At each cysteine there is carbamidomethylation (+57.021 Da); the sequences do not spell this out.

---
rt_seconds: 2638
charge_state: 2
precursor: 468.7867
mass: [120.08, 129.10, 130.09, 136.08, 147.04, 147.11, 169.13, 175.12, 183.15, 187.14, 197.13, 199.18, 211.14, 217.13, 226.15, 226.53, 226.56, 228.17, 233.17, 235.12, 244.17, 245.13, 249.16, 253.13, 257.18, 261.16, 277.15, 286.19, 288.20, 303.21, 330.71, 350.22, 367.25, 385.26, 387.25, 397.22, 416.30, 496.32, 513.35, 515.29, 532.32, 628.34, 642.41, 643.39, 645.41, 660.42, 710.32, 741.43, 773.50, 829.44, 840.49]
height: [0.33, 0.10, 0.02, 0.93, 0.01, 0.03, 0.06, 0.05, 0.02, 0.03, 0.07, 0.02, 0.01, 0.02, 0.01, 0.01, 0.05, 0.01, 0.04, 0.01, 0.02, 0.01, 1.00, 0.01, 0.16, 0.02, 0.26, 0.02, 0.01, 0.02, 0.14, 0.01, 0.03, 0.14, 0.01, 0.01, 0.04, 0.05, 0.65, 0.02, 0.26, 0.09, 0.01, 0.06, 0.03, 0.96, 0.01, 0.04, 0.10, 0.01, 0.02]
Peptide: YIFPIRK (confident, 99%)
Monoisotopic mass: 935.5593 Da
Backbone bonds with an ion: 6 of 6
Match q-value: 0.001
Order not shown by the fragments: none
Explained peaks: 249.16 [a2] | 660.42 [y5] | 136.08 [Imm-Y] | 513.35 [y4] | 120.08 [Imm-F] | 277.15 [b2] | 257.18 [y4++] | 330.71 [y5++] | 129.10 [y1-H2O] | 773.50 [y6] | 643.39 [y5-NH3] | 496.32 [y4-NH3] | 233.17 [internal-IF-CO] | 416.30 [y3] | 367.25 [internal-PIR] | 147.11 [y1] | 217.13 [internal-FP-CO] | 286.19 [y2-NH3] | 130.09 [y1-NH3] | 303.21 [y2] | 261.16 [internal-IF] | 183.15 [internal-PI-CO] | 245.13 [internal-FP] | 211.14 [internal-PI] | 387.25 [y6++]

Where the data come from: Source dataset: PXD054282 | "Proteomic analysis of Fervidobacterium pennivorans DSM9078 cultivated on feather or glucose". Sample organism: Fervidobacterium pennivorans DSM 9078. Experimental condition: strain: DSM 9078; genome: CP003260. The protein sample was treated with trypsin for digestion. Instrument: Orbitrap Exploris 480.